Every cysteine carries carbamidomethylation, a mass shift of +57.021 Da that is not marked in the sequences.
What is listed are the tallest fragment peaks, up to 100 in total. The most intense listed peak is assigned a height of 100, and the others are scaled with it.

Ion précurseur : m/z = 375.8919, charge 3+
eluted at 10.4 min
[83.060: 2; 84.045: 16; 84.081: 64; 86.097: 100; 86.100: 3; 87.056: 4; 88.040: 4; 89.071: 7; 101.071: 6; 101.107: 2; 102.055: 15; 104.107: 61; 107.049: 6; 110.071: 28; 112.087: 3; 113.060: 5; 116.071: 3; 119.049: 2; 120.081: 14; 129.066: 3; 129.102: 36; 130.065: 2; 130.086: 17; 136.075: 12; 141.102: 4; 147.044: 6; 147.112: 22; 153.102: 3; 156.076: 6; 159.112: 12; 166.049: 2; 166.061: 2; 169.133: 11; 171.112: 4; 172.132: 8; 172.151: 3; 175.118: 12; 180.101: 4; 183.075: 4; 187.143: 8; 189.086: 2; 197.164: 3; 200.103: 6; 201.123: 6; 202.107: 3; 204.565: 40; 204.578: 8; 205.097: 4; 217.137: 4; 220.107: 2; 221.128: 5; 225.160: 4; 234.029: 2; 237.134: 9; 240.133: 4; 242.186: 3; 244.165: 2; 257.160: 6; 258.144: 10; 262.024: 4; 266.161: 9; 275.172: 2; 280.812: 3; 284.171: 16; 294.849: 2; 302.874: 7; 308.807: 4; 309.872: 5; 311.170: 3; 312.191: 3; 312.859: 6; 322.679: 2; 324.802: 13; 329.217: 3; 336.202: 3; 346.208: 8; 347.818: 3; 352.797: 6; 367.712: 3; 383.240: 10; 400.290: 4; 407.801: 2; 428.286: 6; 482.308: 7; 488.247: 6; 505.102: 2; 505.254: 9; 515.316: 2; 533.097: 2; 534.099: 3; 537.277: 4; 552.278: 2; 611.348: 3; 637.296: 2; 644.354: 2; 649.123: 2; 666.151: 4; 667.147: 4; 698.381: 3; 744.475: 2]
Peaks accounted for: y1 = 147.112, y2 = 284.171, y3 = 383.240, y4 = 482.308, y5 = 611.348, y6 = 698.381, b2 = 242.186, b3 = 329.217, b4 = 428.286, b5 = 515.316, b6 = 644.354, b6^2+ = 322.679, y1-H2O = 129.102, y1-NH3 = 130.086, y2-H2O = 266.161, b2-NH3 = 225.160, b3-NH3 = 312.191, a1 = 101.107, a4 = 400.290, internal VVH = 336.202, Imm-K-NH3 = 84.081, Imm-L/I = 86.097, Imm-H = 110.071
Candidates:
  KLSVSQ[+0.9840]VVHK (firm, 99%)
Molecular formula: C50H88N14O15; Calculated mass: 1124.6554 Da; Bonds covered: 8 of 9; From protein: Serine protease inhibitor A3K (Serpina3k, P07759); Position in protein: 351-360

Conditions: The sample analysed here came from Mus musculus. Peptides were generated by digestion with trypsin. Instrument used: Q Exactive. Fragmentation used: HCD.